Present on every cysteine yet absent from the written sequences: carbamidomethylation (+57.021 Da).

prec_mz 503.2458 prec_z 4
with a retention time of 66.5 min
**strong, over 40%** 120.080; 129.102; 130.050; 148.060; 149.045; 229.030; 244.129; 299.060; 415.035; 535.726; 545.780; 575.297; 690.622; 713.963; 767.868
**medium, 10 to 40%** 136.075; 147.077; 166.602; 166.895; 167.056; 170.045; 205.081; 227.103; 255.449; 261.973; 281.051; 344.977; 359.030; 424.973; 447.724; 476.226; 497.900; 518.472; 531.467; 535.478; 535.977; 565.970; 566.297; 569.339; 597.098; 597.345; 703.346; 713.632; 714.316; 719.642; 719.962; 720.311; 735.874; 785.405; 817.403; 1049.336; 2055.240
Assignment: KM[+15.9949]KGDYYRYLAEVATGE, probable
Modifications: oxidation on M2
Molecular formula: C89H136N22O29S
Calculated mass: 2008.9564 Da
Error: -1.2 ppm
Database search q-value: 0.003
Source protein: 14-3-3 protein gamma (YWHAG, P61981)
Residues: 125-141
Taxon: Homo sapiens
Ions assigned: 767.868 b12++; 545.780 y10-H2O++; 148.060 y1; 130.050 y1-H2O; 703.346 b11++; 205.081 y2; 817.403 b13++; 136.075 immonium Y

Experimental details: The biological material was derived from Homo sapiens. The sample: material: frontal cortex; clinical group: Alzheimer's disease. Cleavage enzyme: Lys-N. Peptides were fragmented with HCD and the spectra were recorded on Orbitrap Eclipse.